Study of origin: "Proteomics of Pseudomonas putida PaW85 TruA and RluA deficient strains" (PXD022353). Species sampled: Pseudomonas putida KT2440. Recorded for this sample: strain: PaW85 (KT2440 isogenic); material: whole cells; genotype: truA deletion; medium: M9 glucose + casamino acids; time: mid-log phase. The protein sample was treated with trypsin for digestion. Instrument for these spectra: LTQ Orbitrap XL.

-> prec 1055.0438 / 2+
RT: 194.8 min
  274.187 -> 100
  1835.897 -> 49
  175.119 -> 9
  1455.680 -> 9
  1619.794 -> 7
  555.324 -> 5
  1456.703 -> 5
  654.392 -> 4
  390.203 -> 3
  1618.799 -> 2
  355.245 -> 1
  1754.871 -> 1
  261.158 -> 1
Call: VVRAEVPLGEMFGYATDVR
ID confidence: fairly confident, 90%
Lower-ranked matches: none
Molecular formula: C94H149N25O28S; Theoretical neutral mass: 2108.0725 Da; Explained intensity: 90%; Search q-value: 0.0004; Species: Pseudomonas putida; Stretches of unproven order: V1-R3, A4-E5, P7-D17
Peak annotations: 175.12 -> y1 | 274.19 -> y2 | 355.25 -> b3 | 555.32 -> b5 | 654.39 -> b6 | 1455.68 -> y13 | 1835.90 -> b17